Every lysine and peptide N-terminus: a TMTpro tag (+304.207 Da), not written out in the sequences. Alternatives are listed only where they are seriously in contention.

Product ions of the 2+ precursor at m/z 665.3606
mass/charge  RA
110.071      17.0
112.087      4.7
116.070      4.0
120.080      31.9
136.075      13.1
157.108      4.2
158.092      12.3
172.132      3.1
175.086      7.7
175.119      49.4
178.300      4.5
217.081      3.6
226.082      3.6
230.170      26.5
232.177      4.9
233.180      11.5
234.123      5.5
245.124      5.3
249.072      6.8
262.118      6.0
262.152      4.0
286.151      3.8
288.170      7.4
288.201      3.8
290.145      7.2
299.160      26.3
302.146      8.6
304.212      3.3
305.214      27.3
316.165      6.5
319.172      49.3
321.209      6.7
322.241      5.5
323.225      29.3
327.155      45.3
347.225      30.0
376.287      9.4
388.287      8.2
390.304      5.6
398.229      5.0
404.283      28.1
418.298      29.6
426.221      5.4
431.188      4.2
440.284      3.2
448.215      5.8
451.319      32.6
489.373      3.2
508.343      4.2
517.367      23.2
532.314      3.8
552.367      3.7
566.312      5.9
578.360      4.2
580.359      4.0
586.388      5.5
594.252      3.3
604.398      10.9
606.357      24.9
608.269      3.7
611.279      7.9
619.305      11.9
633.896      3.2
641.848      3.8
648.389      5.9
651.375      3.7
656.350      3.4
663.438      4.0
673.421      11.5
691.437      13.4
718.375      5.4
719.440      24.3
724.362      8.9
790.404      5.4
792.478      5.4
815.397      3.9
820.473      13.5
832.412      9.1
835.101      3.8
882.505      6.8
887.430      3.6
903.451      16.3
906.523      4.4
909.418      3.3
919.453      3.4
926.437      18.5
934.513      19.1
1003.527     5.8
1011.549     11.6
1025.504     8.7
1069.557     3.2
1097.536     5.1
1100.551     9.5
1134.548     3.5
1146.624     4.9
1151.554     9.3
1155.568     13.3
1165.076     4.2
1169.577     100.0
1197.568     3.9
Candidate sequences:
1) VW[+15.9949]LYEGSR 90%
Modified residues: oxidation on W2; Theoretical neutral mass: 1328.7049 Da; Intensity explained: 31%; Cleavages seen: 7 of 7; Species: Mus musculus; Precursor neutral mass: 1328.707 Da
Fragment assignments: imm R-NH3 at 112.087, imm Y at 136.075, y1-H2O at 157.108, y1-NH3 at 158.092, y1 at 175.119, y2-NH3 at 245.124, y2 at 262.152, y3-NH3 at 302.146, tag ion at 305.214, y3 at 319.172, a1 at 376.287, b1 at 404.283, y4-NH3 at 431.188, y4 at 448.215, a2 at 578.360, y5-NH3 at 594.252, b2 at 606.357, internal-W[+15.9949]LYE at 608.269, y5 at 611.279, precursor-H2O²⁺ at 656.350, b3 at 719.440, y6 at 724.362, b4 at 882.505, y7-NH3 at 909.418, y7 at 926.437, b5 at 1011.549

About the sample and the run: The sample comes from Mus musculus. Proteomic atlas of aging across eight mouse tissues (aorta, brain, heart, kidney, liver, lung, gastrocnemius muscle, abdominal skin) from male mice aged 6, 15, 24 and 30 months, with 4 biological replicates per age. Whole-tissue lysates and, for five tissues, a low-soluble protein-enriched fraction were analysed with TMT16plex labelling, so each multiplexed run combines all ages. Protein cleavage by trypsin. The instrument was Orbitrap Fusion Lumos.